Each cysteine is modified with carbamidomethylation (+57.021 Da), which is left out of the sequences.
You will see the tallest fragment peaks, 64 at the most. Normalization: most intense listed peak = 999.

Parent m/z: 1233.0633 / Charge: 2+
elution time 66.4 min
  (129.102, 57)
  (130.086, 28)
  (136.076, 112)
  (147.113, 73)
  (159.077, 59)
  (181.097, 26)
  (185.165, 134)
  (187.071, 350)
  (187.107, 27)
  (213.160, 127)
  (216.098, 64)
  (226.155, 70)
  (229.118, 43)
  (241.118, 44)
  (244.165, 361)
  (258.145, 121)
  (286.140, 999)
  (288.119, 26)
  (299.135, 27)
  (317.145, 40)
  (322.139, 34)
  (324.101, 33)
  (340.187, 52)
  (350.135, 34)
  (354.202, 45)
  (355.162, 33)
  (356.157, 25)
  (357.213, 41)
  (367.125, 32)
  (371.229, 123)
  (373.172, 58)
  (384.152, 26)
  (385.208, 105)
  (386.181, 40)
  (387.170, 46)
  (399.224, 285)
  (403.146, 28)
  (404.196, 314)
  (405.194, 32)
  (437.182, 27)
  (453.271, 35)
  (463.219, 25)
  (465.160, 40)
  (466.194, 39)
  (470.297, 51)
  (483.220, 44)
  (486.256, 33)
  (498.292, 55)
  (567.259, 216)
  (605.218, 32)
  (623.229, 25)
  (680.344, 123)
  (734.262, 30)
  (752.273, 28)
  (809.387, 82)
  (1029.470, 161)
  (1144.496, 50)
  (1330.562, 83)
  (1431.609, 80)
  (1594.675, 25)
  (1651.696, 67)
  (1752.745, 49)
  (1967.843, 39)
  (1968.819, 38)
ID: GEVIVSQTGYTGEDGYEIYCPK (confidence 0.99)
Elemental formula: C108H161N25O39S
Calculated monoisotopic mass: 2464.1104 Da
Precursor mass error: +0.7 ppm
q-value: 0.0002
Protein's organism: Treponema denticola
Measured neutral mass: 2464.112 Da
Order taken from the database: G1-E2, S6-Q7, G12-E13, G15-Y16
Interpreted peaks:
  (129.102, 57) y1-H2O
  (130.086, 28) y1-NH3
  (136.076, 112) Imm-Y
  (147.113, 73) y1
  (159.077, 59) a2
  (181.097, 26) unassigned
  (185.165, 134) int VI-CO
  (187.071, 350) b2
  (187.107, 27) int VS
  (213.160, 127) int VI
  (216.098, 64) int SQ
  (226.155, 70) y2-H2O
  (229.118, 43) int EV
  (241.118, 44) unassigned
  (244.165, 361) y2
  (258.145, 121) a3
  (286.140, 999) b3
  (288.119, 26) int TGE
  (299.135, 27) int SQT-H2O
  (317.145, 40) int SQT
  (322.139, 34) int TGY
  (324.101, 33) int YC
  (340.187, 52) unassigned
  (350.135, 34) int GYE
  (354.202, 45) unassigned
  (355.162, 33) unassigned
  (356.157, 25) unassigned
  (357.213, 41) unassigned
  (367.125, 32) unassigned
  (371.229, 123) a4
  (373.172, 58) unassigned
  (384.152, 26) unassigned
  (385.208, 105) unassigned
  (386.181, 40) unassigned
  (387.170, 46) y3-NH3
  (399.224, 285) b4
  (403.146, 28) int TGED
  (404.196, 314) y3
  (405.194, 32) unassigned
  (437.182, 27) unassigned
  (453.271, 35) unassigned
  (463.219, 25) int GYEI
  (465.160, 40) int EDGY
  (466.194, 39) unassigned
  (470.297, 51) a5
  (483.220, 44) unassigned
  (486.256, 33) unassigned
  (498.292, 55) b5
  (567.259, 216) y4
  (605.218, 32) unassigned
  (623.229, 25) unassigned
  (680.344, 123) y5
  (734.262, 30) unassigned
  (752.273, 28) unassigned
  (809.387, 82) y6
  (1029.470, 161) y8
  (1144.496, 50) y9
  (1330.562, 83) y11
  (1431.609, 80) y12
  (1594.675, 25) y13
  (1651.696, 67) y14
  (1752.745, 49) y15
  (1967.843, 39) y17
  (1968.819, 38) unassigned

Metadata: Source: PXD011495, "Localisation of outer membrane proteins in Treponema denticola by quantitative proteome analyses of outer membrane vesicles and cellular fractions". The sample was obtained from Treponema denticola ATCC 35405. Sample conditions: strain: ATCC 35405. The digest was prepared with trypsin. Tandem mass spectra were obtained on Q Exactive.